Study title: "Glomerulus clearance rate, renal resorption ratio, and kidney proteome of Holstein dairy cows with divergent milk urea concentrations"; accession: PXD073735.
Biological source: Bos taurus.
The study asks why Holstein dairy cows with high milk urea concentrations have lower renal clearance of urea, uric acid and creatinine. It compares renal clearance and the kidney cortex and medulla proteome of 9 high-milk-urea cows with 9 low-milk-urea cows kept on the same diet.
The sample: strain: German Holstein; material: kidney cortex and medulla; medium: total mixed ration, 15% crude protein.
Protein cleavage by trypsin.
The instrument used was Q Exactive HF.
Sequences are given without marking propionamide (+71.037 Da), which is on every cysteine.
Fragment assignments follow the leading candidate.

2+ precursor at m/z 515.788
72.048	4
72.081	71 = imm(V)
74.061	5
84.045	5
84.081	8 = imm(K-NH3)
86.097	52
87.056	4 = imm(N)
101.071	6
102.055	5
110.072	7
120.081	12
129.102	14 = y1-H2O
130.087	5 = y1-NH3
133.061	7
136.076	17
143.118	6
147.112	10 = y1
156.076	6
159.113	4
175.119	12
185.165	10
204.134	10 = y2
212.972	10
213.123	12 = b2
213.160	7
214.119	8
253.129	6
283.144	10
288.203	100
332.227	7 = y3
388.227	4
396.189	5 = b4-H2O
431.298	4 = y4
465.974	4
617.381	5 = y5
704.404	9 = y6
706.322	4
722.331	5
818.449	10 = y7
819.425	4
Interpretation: [Acetyl]-AVNSWVKGK
Match confidence: almost certain
Modified residues: acetylation on the N-terminus | Elemental formula: C47H75N13O13 | Monoisotopic mass: 1029.5607 Da | Bonds covered: 7 of 8 | Protein match: Peroxisomal trans-2-enoyl-CoA reductase (PECR, A0AAA9TJG9) | Location: 2-10 | Species: Bos taurus | Measured neutral mass: 1029.561 Da | Order taken from the database: A1-V2